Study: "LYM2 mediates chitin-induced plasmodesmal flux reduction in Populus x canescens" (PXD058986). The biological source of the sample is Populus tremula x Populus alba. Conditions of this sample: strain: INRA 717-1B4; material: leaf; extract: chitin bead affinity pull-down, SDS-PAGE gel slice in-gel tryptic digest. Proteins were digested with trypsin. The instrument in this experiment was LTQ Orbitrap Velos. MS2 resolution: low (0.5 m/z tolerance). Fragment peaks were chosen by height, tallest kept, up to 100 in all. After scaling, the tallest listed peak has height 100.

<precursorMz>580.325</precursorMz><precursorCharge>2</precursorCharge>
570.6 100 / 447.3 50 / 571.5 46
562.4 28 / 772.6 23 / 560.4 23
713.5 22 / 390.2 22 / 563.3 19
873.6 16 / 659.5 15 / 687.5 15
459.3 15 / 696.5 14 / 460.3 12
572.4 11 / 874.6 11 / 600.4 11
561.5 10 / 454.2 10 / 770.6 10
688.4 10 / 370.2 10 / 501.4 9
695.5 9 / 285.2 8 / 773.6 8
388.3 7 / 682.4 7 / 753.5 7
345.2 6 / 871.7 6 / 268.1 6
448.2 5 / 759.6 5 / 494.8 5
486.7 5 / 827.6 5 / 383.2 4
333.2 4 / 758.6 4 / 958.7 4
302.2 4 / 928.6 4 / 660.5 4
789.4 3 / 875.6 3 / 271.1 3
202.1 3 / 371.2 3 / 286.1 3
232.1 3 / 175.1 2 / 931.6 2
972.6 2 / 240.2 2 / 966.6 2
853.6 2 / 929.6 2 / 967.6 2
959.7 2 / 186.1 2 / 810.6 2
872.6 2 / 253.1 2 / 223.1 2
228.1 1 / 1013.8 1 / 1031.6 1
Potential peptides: {"NSSVLVLGGTGR": 0.99}
Modified residues: none
Elemental formula: C48H86N16O17
Backbone bonds with an ion: 10 of 11
Observed mass: 1158.635 Da
Peak identities: {"y5": 447.3, "y8": 772.6, "y6": 560.4, "b7": 713.5, "y4": 390.2, "y7": 659.5, "b7-NH3": 696.5, "b6": 600.4, "y6 isotope": 561.5, "b8": 770.6, "b4-H2O": 370.2, "b5": 501.4, "b7-H2O": 695.5, "y8 isotope": 773.6, "b4": 388.3, "b8-NH3": 753.5, "y9": 871.7, "y5 isotope": 448.2, "b9": 827.6, "y3": 333.2, "y10": 958.7, "b10": 928.6, "y7 isotope": 660.5, "b3-H2O": 271.1, "b2": 202.1, "y2": 232.1, "y1": 175.1, "y9-H2O": 853.6, "b10 isotope": 929.6, "y10 isotope": 959.7, "y9 isotope": 872.6}